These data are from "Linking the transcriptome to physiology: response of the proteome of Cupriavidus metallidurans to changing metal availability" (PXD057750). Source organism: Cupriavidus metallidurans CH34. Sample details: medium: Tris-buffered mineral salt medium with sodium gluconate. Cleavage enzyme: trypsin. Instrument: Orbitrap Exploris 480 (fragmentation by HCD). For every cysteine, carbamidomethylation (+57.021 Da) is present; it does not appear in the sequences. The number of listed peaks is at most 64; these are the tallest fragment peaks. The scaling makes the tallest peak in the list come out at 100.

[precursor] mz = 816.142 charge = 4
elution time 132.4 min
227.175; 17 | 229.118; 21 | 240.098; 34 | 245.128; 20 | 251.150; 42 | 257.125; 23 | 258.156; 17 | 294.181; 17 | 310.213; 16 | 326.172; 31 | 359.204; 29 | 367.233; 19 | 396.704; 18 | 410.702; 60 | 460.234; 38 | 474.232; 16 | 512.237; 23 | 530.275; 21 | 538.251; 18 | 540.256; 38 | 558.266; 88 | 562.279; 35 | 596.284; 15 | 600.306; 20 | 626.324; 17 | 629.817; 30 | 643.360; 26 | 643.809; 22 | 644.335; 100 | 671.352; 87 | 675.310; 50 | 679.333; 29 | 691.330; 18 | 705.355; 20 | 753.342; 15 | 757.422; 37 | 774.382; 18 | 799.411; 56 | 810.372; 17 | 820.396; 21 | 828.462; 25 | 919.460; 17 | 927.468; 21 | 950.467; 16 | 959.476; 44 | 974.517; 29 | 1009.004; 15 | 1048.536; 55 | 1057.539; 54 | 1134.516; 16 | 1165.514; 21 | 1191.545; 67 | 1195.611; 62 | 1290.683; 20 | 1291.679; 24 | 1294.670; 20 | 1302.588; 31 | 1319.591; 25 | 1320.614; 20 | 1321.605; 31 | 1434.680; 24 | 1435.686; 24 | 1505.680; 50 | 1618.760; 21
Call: HLGSYIQQQTGADMLLWQGSCLVHDEFK
Estimated probability: 0.99
PTMs: only the fixed ones | Theoretical neutral mass: 3260.5383 Da | Explained intensity: 38% | Protein match: Quinolinate synthase (nadA, Q1LJC9) | Location: 198-225 | Protein's organism: Cupriavidus metallidurans | Residues whose order the peaks leave open: H1-L2, G3-Y5, Q9-L15, S20-L22, D25-E26, F27-K28
Peak assignments: 251.150 b2; 294.181 y2; 530.275 a5; 538.251 y4; 540.256 y13 3+; 558.266 b5; 596.284 y10 2+; 643.360 a6; 671.352 b6; 675.310 y5; 691.330 b13-H2O 2+; 753.342 y12 2+; 774.382 y6; 799.411 b7; 927.468 b8; 1134.516 y9; 1191.545 y10; 1302.588 y11-NH3; 1319.591 y11; 1505.680 y12; 1618.760 y13